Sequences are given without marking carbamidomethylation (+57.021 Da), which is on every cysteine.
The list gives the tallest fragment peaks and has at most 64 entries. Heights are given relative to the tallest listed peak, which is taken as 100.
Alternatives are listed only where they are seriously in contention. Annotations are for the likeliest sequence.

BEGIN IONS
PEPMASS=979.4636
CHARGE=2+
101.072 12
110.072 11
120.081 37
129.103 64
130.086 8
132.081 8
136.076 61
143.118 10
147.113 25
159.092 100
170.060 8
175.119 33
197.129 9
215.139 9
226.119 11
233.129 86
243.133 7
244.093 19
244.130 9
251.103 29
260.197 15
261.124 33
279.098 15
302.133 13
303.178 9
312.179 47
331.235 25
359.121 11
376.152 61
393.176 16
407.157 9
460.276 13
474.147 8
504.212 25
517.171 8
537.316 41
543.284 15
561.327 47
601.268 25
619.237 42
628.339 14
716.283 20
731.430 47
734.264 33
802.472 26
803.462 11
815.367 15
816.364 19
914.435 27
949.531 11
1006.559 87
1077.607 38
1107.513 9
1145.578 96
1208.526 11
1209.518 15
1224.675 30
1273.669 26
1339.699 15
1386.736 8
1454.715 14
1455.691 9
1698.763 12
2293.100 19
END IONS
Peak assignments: 147.11: y1 +K, 260.20: y2 +L, 331.24: y3 +A, 460.28: y4 +E, 561.33: y5 +T, 731.43: y7 +GI, 802.47: y8 +A, 949.53: y9 +F, 1006.56: y10 +G, 1077.61: y11 +A, 1224.68: y12 +F, 1339.70: y13 +D, 1454.72: y14 +D, 261.12: b2 +PY, 376.15: b3 +D, 504.21: b4 +Q, 619.24: b5 +D, 734.26: b6 +D, 129.10: y1-H2O, 130.09: y1-NH3, 233.13: a2, 197.13: int. IT-H2O, 215.14: int. IT, 244.09: int. DQ, 251.10: int. YD-CO, 279.10: int. YD, 302.13: int. TEA, 359.12: int. DQD, 407.16: int. YDQ, 474.15: int. DQDD, 101.07: imm. Q, 120.08: imm. F, 136.08: imm. Y
Putative peptide: PYDQDDFAGFAGITEALK
Probability: 99%
Other possibilities: none close
Elemental formula: C89H128N20O30
Calculated mass: 1956.9105 Da
Matched intensity: 59%
Cleavages seen: 15 of 17
Source protein: phosphopyruvate hydratase (Tb10.70.4740, Q38BV6)
Protein positions: 293-310
Organism: Trypanosoma brucei
Specificity: one end was not made by the enzyme
Order taken from the database: P1-Y2, G12-I13

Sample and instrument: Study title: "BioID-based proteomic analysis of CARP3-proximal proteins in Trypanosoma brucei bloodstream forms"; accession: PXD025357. Source organism: Trypanosoma brucei. Sample details: material: cells; time: bloodstream form. Proteins were proteolysed with trypsin. The mass spectrometer used for acquisition was Q Exactive. The peak lists were processed by MaxQuant, which moves fragments of known charge to their 1+ m/z.